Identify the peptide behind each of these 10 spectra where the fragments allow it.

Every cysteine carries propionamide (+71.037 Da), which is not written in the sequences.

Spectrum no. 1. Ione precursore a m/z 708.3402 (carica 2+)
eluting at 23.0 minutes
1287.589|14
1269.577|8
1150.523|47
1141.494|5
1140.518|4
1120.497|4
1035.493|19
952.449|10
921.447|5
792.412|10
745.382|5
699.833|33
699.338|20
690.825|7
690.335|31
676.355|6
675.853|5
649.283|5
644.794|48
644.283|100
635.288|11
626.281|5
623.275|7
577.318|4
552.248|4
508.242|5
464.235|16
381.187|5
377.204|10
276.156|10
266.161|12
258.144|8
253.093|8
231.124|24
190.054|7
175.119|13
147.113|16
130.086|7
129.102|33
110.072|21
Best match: KHDNETNLSTEK
Conf.: very strong
Peak assignments:
immonium H 110.07
y1-H2O 129.10
y1-NH3 130.09
y1 147.11
int HD 253.09
y2-H2O 258.14
b2 266.16
y2 276.16
y3 377.20
b3 381.19
y4 464.24
y5 577.32
b11-H2O++ 626.28
b11++ 635.29
y11++ 644.28
parent-H2O++ 699.34
parent-NH3++ 699.83
y7 792.41
y8 921.45
b8 952.45
y9 1035.49
b10 1140.52
y10 1150.52
b11 1269.58
y11 1287.59

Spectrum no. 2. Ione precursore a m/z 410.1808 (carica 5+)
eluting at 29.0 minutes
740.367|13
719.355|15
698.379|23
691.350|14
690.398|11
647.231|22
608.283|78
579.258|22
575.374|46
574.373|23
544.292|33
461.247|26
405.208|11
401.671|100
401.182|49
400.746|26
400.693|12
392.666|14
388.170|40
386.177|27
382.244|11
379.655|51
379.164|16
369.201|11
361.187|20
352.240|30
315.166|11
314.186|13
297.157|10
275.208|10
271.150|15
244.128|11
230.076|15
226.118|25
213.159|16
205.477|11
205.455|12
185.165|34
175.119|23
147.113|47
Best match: RNDSGDHSDHMHYYQGK
Conf.: weak
Peak assignments:
y1 147.11
b2 271.15
y3-NH3 315.17
b3 386.18

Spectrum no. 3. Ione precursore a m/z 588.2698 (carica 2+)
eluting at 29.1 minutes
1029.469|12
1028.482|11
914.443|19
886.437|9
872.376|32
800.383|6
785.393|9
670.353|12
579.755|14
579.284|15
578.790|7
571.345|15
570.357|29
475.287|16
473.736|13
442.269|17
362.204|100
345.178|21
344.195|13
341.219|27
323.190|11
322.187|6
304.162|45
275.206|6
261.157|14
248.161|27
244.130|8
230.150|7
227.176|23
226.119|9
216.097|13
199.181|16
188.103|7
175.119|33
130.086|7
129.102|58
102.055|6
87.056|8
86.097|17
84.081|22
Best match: NDELERDER
Conf.: strong
Peak assignments:
immonium L/I 86.10
a1 87.06
immonium E 102.06
y1 175.12
y2 304.16
y7++ 473.74
parent-NH3++ 579.76
y6-NH3 800.38
b7 872.38

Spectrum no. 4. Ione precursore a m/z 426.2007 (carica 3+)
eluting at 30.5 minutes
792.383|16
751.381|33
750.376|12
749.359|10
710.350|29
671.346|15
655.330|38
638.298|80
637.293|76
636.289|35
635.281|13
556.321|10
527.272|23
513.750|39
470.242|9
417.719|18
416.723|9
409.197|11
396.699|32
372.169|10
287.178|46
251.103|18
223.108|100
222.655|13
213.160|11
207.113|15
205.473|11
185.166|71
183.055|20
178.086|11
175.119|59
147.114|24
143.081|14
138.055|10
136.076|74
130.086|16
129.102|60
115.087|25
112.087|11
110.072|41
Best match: SYSFHQSQHR
Conf.: very strong
Peak assignments:
immonium H 110.07
immonium R-NH3 112.09
immonium Y 136.08
y1 175.12
a2 223.11
b2 251.10
int SFH 372.17
y6++ 396.70
y8++ 513.75
y4 527.27
y5-NH3 638.30
y5 655.33
y6 792.38

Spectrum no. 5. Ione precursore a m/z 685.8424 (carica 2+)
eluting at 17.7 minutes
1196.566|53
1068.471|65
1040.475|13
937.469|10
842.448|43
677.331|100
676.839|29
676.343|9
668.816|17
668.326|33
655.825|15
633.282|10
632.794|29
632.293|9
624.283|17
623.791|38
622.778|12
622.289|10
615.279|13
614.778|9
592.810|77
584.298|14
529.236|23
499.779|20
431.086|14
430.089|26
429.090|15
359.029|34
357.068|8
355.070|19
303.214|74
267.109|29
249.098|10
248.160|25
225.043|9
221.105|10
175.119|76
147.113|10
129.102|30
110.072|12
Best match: GEGERPAQNEKR
Conf.: strong
Peak assignments:
y1 175.12
y2 303.21
y8++ 499.78
b5 529.24
y10-NH3++ 584.30
y10++ 592.81
parent-H2O++ 676.84
parent-NH3++ 677.33
y7 842.45
a10 1040.48
b10 1068.47
b11 1196.57

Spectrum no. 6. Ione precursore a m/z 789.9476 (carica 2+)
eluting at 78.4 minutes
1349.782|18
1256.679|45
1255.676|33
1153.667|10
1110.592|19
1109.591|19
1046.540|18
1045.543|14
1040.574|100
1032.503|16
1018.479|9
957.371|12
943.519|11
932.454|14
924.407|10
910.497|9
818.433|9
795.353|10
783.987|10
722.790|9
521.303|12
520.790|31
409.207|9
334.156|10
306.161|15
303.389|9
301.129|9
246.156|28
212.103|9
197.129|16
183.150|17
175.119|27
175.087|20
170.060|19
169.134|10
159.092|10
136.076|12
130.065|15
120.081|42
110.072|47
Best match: QTPVLPPTITDQIR
Conf.: strong
Peak assignments:
y1 175.12
b2-H2O 212.10
b4-NH3 409.21
y9++ 520.79
b5-H2O 521.30
y8 943.52
y9 1040.57
y10 1153.67
y12 1349.78

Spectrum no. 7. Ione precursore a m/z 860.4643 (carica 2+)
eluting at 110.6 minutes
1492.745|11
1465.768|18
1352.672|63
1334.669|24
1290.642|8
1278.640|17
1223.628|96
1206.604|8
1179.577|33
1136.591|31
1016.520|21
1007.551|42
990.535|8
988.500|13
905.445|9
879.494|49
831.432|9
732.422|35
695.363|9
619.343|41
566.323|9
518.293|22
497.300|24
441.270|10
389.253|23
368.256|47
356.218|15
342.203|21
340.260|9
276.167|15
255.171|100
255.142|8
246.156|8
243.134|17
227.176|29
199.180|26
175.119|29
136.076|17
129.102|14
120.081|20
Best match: (ac)-VLLESEQFLTELTR
Conf.: very strong
Peak assignments:
immonium F 120.08
y1 175.12
a2 227.18
int LE 243.13
b2 255.17
y2 276.17
a3 340.26
int LLE 356.22
b3 368.26
y3 389.25
b4 497.30
y4 518.29
b5-H2O 566.32
y5 619.34
b6-H2O 695.36
y6 732.42
y7 879.49
b8 988.50
y8-NH3 990.54
y8 1007.55
y9 1136.59
y10-NH3 1206.60
y10 1223.63
y11-H2O 1334.67
y11 1352.67
y12 1465.77

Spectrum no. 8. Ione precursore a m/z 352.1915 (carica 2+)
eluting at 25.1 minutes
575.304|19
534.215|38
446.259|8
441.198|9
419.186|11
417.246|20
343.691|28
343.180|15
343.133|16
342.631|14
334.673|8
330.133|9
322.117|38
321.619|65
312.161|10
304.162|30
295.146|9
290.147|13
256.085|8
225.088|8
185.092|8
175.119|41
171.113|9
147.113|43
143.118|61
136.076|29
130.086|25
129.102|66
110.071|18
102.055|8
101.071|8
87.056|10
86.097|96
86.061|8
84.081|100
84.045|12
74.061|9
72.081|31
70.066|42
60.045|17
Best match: SGGVVER
Conf.: weak
Peak assignments:
a1 60.05
immonium V 72.08
immonium E-H2O 84.05
immonium E 102.06
y1 175.12
y2 304.16
parent-H2O++ 343.18

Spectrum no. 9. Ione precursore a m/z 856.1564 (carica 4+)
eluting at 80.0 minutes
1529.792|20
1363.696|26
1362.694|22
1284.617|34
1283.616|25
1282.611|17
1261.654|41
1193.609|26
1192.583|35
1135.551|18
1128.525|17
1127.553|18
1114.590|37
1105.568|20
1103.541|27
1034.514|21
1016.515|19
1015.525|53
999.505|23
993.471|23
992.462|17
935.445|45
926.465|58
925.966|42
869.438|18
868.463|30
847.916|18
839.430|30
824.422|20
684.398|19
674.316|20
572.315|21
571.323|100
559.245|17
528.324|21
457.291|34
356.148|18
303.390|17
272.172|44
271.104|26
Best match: NSSAQAFLGPENPEEPYLDGINYNCVAPGKR
Conf.: weak
Peak assignments:
b3-H2O 271.10
y4 457.29
y5 528.32
b6 559.25
y16++ 925.97
y16++ M+1 926.47
y19++ 1103.54
y10 1192.58
y12 1362.69
y12 M+1 1363.70

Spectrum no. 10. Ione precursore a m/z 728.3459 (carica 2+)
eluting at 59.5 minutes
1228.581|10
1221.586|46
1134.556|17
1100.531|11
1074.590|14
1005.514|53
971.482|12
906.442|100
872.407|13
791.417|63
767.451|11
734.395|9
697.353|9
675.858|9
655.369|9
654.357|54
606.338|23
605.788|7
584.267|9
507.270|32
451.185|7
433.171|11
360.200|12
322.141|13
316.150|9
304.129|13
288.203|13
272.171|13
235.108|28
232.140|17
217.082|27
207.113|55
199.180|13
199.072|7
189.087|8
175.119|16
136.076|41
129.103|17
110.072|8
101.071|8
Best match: AYSEVDGQVFQGR
Conf.: very strong
Peak assignments:
immonium Q 101.07
immonium Y 136.08
y1 175.12
int SE-CO 189.09
int SE-H2O 199.07
a2 207.11
int SE 217.08
y2 232.14
b2 235.11
b3-H2O 304.13
int SEV 316.15
b3 322.14
y3 360.20
b4-H2O 433.17
b4 451.19
y4 507.27
y5 606.34
y6 734.40
y7 791.42
y8 906.44
y9 1005.51
y10 1134.56
y11 1221.59

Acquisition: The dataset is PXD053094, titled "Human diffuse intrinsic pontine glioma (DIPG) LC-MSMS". The origin of the sample is Homo sapiens. The study examines how H3.3K27M oncohistones drive CREB5/ID1 expression to sustain stem-like states in diffuse intrinsic pontine glioma cells, and how CREB5 cooperates with BRG1. Flag-tag immunoprecipitation coupled with mass spectrometry was used to identify interaction partners of a Flag-tagged bait, compared with an empty-vector control. Whole-cell lysates of DIPG cells immunoprecipitated with anti-Flag affinity gel, eluates run on SDS-PAGE, Coomassie-stained bands excised, in-gel digested and analysed by LC-MS/MS on a Q Exactive HF; database search against human UniProt at 1% FDR. Experimental condition: material: anti-Flag immunoprecipitate from whole-cell lysate; extract: Flag affinity pull-down, SDS-PAGE gel bands. Proteolysis was carried out with trypsin. MS instrument: Q Exactive HF | fragmentation: HCD.